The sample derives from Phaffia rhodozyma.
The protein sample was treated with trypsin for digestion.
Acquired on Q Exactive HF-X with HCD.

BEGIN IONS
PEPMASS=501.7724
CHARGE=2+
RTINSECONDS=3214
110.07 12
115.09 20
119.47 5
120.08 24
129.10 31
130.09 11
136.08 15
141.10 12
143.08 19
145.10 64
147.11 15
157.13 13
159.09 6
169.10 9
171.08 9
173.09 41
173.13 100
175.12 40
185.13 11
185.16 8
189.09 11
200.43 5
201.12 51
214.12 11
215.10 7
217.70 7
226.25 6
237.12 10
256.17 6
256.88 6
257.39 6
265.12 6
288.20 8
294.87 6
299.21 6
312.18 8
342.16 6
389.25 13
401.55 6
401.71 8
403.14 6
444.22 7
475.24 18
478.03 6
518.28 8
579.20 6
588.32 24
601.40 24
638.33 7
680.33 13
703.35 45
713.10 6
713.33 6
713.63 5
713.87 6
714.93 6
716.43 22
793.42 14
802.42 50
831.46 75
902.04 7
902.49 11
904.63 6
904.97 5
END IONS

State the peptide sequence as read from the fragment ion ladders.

The neutral mass of the precursor (m/z 501.7724, 2+) is 1001.530 Da.

With water plus a proton (19.018) as the starting point, the y ladder from the C-terminus reads:
y1 175.12: +156.10 = R
y2 312.18: +137.06 = H
y3 475.24: +163.06 = Y
y4 588.32: +113.08 = L/I
y5 703.35: +115.03 = D
y6 802.42: +99.07 = V
Whole peptide (MH+) minus the last y ion: 200.12 = a gap consistent with L/I + S, or T + V

Combined: <gap 200.12>VDLYHR. These steps give only the mass of each gap. L = Leu or Ile.

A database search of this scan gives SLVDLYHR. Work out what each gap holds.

200.12 = SL (calculated 200.116)
Calculated mass 1001.529 Da; observed 1001.530 Da.

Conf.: confident
Peak labels: 110.07 -> immonium H; 136.08 -> immonium Y; 173.13 -> a2; 175.12 -> y1; 201.12 -> b2; 312.18 -> y2; 401.71 -> y6²⁺; 475.24 -> y3; 588.32 -> y4; 703.35 -> y5; 802.42 -> y6